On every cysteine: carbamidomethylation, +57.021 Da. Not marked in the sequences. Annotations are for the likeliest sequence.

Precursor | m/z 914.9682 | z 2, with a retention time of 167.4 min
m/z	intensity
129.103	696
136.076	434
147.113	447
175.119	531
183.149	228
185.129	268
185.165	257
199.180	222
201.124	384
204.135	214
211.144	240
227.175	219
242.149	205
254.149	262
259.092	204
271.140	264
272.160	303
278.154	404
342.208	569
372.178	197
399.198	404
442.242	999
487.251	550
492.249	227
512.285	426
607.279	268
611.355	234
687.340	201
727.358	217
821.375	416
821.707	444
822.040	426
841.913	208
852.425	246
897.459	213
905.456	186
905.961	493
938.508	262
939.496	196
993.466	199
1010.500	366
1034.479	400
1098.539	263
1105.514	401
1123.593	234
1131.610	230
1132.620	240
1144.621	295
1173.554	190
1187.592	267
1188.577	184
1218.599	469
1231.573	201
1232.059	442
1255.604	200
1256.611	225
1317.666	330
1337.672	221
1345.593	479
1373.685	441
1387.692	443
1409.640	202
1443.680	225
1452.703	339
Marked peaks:
129.103,y1-H2O
147.113,y1
254.149,internal-SAL-H2O
272.160,internal-SAL
278.154,y2
442.242,b4
492.249,y4
607.279,y5
841.913,b16++
852.425,b8
905.961,parent-H2O++
993.466,b10-NH3
1010.500,b10
1123.593,b11
1337.672,b13
1387.692,y13
1452.703,b14
Rank 1: GRLDPNQASALVDDVMK (confidence 99%)
Mods: none
Molecular formula: C76H129N23O27S
Precursor mass error: +3.8 ppm
Explained intensity: 31%
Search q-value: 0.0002
Precursor neutral mass: 1827.922 Da
Residues whose order the peaks leave open: G1-D4, P5-A8, S9-A10

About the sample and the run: Sample conditions: organism: Synechococcus; treatment: cyanophage infection. The sample was digested using trypsin. Measured on Q Exactive (HCD).